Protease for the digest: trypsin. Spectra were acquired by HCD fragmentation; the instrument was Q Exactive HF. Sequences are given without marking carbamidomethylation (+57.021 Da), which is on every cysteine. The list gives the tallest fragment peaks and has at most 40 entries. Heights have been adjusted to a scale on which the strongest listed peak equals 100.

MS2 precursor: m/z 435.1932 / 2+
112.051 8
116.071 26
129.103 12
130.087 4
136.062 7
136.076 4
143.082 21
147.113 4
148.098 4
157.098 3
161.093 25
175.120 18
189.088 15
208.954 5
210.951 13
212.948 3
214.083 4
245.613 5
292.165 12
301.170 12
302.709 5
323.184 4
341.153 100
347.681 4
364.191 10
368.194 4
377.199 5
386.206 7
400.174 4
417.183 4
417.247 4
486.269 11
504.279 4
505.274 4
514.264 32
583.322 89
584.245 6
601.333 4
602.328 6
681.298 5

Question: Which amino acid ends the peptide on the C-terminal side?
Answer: Arginine (R)

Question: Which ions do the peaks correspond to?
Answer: y1 175.120, y3 417.247, y4 584.245, y5 681.298, y5++ 341.153, b2 189.088, y4-H3PO4 486.269, y5-H3PO4 583.322, y5-H3PO4++ 292.165, a2 161.093, precursor-H3PO4++ 386.206

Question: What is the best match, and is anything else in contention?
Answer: STPS(+79.97)LER (confidence 98%)

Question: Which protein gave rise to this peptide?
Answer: IQ motif and SEC7 domain-containing protein 1 (IQSEC1, Q6DN90), residues 361 to 367.